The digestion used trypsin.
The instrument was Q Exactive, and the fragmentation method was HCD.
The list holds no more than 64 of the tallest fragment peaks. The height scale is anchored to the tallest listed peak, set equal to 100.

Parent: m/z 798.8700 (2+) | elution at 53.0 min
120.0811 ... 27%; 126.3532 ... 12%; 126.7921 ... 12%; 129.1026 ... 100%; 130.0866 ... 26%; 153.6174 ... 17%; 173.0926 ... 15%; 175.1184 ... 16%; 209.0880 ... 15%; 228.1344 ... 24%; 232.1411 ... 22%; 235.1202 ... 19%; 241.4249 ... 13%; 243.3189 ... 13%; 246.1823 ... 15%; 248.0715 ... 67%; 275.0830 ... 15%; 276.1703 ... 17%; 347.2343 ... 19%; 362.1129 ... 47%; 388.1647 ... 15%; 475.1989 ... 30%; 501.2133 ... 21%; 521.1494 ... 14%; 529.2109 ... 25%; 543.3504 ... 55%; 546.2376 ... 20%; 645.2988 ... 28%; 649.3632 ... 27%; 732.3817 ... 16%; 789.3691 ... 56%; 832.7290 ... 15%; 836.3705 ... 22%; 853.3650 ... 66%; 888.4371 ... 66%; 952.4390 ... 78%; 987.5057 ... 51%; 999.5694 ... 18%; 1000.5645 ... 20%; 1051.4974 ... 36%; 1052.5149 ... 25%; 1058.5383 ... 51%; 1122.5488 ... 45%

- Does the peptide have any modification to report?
  Yes: carbamidomethylation on C2, carbamidomethylation on C9 and oxidation on M12.

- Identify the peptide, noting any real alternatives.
  SC(cam)NLAVVGC(cam)TGM(ox)VGR [0.99]

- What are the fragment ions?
  175.1184 y1, 232.1411 y2, 248.0715 b2, 362.1129 b3, 388.1647 C(cam)NL internal, 475.1989 b4, 529.2109 b5-NH3, 546.2376 b5, 645.2988 b6, 789.3691 y8-CH4SO, 853.3650 y8, 888.4371 y9-CH4SO, 952.4390 y9, 987.5057 y10-CH4SO, 1051.4974 y10, 1058.5383 y11-CH4SO, 1122.5488 y11

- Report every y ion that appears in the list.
  y1, y2, y8, y9, y10 and y11.

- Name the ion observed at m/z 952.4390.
  What appears at m/z 952.4390 is y9, namely the last 9 residues (VGCTGMVGR), charge 1+.

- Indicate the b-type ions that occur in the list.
  b2, b3, b4, b5 and b6.